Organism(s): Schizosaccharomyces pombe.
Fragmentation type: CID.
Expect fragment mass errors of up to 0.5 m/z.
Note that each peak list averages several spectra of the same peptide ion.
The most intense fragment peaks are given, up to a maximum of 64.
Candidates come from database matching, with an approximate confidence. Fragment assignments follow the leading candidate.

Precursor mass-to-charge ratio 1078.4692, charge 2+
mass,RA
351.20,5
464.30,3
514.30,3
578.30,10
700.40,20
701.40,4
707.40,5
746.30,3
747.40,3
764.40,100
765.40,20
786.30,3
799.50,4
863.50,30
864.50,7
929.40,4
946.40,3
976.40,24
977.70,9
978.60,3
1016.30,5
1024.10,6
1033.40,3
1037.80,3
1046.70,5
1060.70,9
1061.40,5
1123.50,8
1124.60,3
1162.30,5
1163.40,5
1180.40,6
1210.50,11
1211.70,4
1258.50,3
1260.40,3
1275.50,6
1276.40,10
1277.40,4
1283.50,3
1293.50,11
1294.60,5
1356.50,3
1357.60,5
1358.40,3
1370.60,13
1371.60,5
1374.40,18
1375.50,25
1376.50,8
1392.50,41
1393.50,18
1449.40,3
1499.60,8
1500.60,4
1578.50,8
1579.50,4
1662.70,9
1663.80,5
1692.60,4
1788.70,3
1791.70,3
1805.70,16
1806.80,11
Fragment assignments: 351.20 y3, 464.30 y4, 578.30 y5, 707.40 y6, 764.40 y7, 863.50 y8, 976.40 y9, 1123.50 y10, 1210.50 y11, 1370.60 y12, 1499.60 y13, 1662.70 y14, 1791.70 y15, 977.70 y16++, 786.30 b6, 946.40 b7, 1033.40 b8, 1180.40 b9, 1293.50 b10, 1392.50 b11, 1449.40 b12, 1578.50 b13, 1692.60 b14, 1805.70 b15, 746.30 y7-H2O, 1016.30 b8-NH3, 1162.30 b9-H2O, 1163.40 b9-NH3, 1275.50 b10-H2O, 1276.40 b10-NH3, 1374.40 b11-H2O, 1375.50 b11-NH3, 1788.70 b15-NH3, 765.40 y7 isotope, 864.50 y8 isotope, 1124.60 y10 isotope, 1211.70 y11 isotope, 1277.40 b10-NH3 isotope, 1294.60 b10 isotope, 1371.60 y12 isotope, 1376.50 b11-NH3 isotope, 1393.50 b11 isotope, 1500.60 y13 isotope, 1579.50 b13 isotope, 1663.80 y14 isotope, 1806.80 b15 isotope
Peptide matches:
1. NSYEYEC(cam)SFLVGENIGM(ox)K - 99%
Formula: C93H138N22O33S2
Theoretical neutral mass: 2154.9238 Da
Intensity explained: 85%
Backbone bonds with an ion: 14 of 17
Protein match: Elongation factor 3 (tef3, O94489)